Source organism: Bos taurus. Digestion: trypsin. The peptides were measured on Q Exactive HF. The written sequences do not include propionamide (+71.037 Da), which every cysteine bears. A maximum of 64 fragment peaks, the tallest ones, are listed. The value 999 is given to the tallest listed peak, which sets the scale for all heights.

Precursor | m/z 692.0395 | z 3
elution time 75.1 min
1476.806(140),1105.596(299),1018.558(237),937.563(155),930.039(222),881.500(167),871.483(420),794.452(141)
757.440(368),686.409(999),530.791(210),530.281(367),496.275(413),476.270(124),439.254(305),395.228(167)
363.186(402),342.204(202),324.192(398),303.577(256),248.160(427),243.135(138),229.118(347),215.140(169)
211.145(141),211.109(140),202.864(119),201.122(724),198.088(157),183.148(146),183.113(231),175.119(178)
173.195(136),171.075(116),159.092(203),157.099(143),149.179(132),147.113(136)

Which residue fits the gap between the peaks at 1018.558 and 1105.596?
Here the gap is 87.038, a match for serine (S) with its residue mass of 87.032.

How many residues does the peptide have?
Its length is 20 residues.

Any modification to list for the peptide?
No, none to report.

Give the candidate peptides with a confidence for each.
1) EVLATPSLSASFNAPLLDTK (0.99)

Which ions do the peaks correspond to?
147.11 is y1, 183.15 is int(PL-CO), 201.12 is a2, 211.11 is b2-H2O, 211.15 is int(PL), 229.12 is b2, 248.16 is y2, 324.19 is b3-H2O, 342.20 is b3, 363.19 is y3, 395.23 is b4-H2O, 439.25 is int(PLLD), 476.27 is y4, 496.28 is b5-H2O, 686.41 is y6, 757.44 is y7, 871.48 is y8, 1018.56 is y9, 1105.60 is y10

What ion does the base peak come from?
It is y6 at m/z 686.409: the last 6 residues (PLLDTK), charge 1+.

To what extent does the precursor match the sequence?
The expected m/z is 692.0404, making the error -1.3 ppm.